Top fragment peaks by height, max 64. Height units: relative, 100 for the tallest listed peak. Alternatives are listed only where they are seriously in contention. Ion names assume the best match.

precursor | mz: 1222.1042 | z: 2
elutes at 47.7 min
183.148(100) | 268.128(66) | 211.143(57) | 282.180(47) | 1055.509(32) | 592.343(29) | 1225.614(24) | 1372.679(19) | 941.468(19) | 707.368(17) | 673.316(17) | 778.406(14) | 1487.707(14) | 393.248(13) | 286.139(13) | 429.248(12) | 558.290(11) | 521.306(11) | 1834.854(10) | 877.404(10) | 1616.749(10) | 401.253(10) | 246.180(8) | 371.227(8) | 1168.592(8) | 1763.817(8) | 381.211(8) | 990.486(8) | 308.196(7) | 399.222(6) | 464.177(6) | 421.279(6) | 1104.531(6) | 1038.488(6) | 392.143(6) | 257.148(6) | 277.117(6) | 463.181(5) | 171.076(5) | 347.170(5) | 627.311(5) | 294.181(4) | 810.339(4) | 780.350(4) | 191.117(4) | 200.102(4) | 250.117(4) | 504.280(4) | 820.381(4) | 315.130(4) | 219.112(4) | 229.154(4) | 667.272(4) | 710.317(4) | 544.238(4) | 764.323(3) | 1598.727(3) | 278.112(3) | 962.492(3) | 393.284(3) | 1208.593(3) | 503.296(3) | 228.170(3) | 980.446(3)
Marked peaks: 246.18 [y2], 393.25 [y3], 521.31 [y4], 592.34 [y5], 707.37 [y6], 778.41 [y7], 941.47 [y8], 1055.51 [y9], 1168.59 [y10], 1225.61 [y11], 1372.68 [y12], 1487.71 [y13], 1616.75 [y14], 1763.82 [y15], 1834.85 [y16], 286.14 [b3], 399.22 [b4], 228.17 [y2-H2O], 229.15 [y2-NH3], 503.30 [y4-H2O], 504.28 [y4-NH3], 1038.49 [y9-NH3], 1208.59 [y11-NH3], 1598.73 [y14-H2O], 171.08 [b2-H2O], 268.13 [b3-H2O], 381.21 [b4-H2O], 371.23 [a4], 183.15 [internal PI-CO], 191.12 [internal AF-CO], 200.10 [internal AQ], 211.14 [internal PI], 219.11 [internal AF], 250.12 [internal NY-CO], 277.12 [internal FE], 278.11 [internal NY], 282.18 [internal PIA], 308.20 [internal PIP], 315.13 [internal DAQ], 347.17 [internal AQF], 392.14 [internal FED], 421.28 [internal PIPI], 429.25 [internal PIAF], 463.18 [internal AFED], 464.18 [internal NYAD], 558.29 [internal PIAFE], 673.32 [internal PIAFED]
Leading candidate: STPIPIAFEDFGINYADAQFVK
Confidence: confident
Calculated monoisotopic mass: 2442.2107 Da; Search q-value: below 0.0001; Source protein: Uncharacterized protein (Fjoh_0587, A5FMF0); Residues: 205-226; Measured neutral mass: 2442.194 Da; Order not fixed by the main ion series: S1-P3, P5-I6, V21-K22

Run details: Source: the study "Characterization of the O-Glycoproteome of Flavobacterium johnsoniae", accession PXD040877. Material from Flavobacterium johnsoniae UW101 was analysed. Digestion of the proteins employed trypsin. Tandem mass spectra were obtained on Orbitrap Fusion Lumos.